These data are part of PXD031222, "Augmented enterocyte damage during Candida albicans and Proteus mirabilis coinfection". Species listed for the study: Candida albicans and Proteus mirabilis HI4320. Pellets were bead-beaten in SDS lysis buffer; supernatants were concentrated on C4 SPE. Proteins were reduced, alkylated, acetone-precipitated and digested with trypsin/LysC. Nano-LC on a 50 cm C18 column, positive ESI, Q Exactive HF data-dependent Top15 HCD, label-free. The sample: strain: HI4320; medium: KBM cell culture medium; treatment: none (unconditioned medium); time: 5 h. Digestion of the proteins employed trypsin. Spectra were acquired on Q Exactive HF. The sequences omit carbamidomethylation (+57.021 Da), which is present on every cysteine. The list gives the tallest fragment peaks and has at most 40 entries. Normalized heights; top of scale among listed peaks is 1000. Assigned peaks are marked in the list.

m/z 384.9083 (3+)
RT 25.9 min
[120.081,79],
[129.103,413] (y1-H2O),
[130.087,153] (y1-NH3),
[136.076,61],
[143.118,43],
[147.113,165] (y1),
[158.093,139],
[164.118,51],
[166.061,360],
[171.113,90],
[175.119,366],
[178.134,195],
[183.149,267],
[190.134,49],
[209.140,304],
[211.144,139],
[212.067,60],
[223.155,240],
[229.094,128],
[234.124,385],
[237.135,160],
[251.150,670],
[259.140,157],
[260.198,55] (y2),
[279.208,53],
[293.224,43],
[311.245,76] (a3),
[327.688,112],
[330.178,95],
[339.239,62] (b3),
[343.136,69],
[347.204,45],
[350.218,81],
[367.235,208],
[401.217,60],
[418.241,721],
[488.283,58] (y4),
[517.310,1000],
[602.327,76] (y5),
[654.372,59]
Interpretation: IKPIVNNNLK
Chance of being right: 0.90
PTMs: none; Elemental formula: C52H93N15O14; Mass error: +0.4 ppm; Explained intensity: 14%; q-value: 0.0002; Neutral mass: 1151.703 Da; Order not shown by the fragments: I1-P3, I4-V5